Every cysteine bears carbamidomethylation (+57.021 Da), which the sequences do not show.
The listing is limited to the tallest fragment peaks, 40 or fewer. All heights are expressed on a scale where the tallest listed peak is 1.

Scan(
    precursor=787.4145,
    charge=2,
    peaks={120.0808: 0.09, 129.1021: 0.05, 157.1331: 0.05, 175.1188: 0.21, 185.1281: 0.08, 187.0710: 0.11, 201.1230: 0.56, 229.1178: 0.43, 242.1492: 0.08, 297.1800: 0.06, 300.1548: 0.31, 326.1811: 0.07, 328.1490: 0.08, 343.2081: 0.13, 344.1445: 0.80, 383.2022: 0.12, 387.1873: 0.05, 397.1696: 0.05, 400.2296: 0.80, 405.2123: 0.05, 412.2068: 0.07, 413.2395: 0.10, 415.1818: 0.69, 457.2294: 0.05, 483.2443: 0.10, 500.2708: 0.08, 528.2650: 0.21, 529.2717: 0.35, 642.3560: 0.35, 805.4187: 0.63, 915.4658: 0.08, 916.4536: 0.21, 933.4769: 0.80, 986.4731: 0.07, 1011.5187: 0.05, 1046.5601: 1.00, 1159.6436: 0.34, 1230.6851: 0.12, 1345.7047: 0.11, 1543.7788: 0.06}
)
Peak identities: 157.13 -> internal AL-CO | 175.12 -> y1 | 185.13 -> internal AL | 187.07 -> internal DA | 201.12 -> a2 | 229.12 -> b2 | 242.15 -> internal LQ | 300.15 -> internal LDA | 326.18 -> y3-NH3 | 343.21 -> y3 | 344.14 -> b3 | 383.20 -> y4-NH3 | 387.19 -> a4 | 397.17 -> b4-H2O | 400.23 -> y4 | 405.21 -> internal LQY | 413.24 -> internal LDAL | 415.18 -> b4 | 500.27 -> a5 | 528.27 -> b5 | 529.27 -> y5 | 642.36 -> y6 | 805.42 -> y7 | 915.47 -> y8-H2O | 916.45 -> y8-NH3 | 933.48 -> y8 | 1046.56 -> y9 | 1159.64 -> y10 | 1230.69 -> y11 | 1345.70 -> y12
Best hit: DLDALLQYIEGPAR (confidence 0.99)
PTMs: none
Bond coverage: 11 of 13
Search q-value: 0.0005
Residues the ladder does not order: D1-L2, P12-A13

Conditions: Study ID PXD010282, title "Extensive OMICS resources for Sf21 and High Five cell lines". Species listed for the study: Spodoptera frugiperda and Trichoplusia ni. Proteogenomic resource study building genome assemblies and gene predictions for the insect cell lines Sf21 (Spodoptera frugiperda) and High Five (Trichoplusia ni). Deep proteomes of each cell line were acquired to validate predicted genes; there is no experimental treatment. Recorded for this sample: strain: Sf21; material: cells; extract: tryptic peptides, high pH reversed-phase prefractionated; method: MaxQuant Andromeda peak list, HCD FTMS. Proteins were cut into peptides with trypsin. Charge deconvolution was applied to those fragments whose charge was readable.